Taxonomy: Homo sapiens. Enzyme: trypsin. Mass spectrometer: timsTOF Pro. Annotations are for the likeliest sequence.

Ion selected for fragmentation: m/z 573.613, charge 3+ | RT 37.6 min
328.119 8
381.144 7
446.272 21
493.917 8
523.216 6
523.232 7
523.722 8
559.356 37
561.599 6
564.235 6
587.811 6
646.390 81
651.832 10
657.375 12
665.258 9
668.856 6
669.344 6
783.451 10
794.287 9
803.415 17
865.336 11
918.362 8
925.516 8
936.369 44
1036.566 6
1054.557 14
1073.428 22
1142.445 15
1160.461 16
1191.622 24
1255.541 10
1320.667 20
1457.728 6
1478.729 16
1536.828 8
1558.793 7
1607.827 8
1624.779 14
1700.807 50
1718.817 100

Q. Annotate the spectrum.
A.
446.272 → y4
559.356 → y5 +L
646.390 → y6 +S
783.451 → y7 +H
925.516 → y9 +AA
1054.557 → y10 +E
1191.622 → y11 +H
1320.667 → y12 +E
1478.729 → y14 +SA
328.119 → b3 +(-17.03)-QES
665.258 → b6 +AEH
794.287 → b7 +E
865.336 → b8 +A
936.369 → b9 +A
1073.428 → b10 +H
1160.461 → b11 +S
1036.566 → y10-H2O
587.811 → y11-NH3++
651.832 → y12-H2O++
381.144 → b4-H2O
918.362 → b9-H2O
1142.445 → b11-H2O
1255.541 → b12-H2O
1718.817 → parent

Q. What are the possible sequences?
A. (-17.03)-QESAEHEAAHSLTLGR
How sure: secure

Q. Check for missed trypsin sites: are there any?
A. Zero.

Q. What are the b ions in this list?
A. b3, b6, b7, b8, b9, b10 and b11.

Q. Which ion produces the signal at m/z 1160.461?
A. mz=1160.461; ion=b11; description=the first 11 residues (QESAEHEAAHS), charge 1+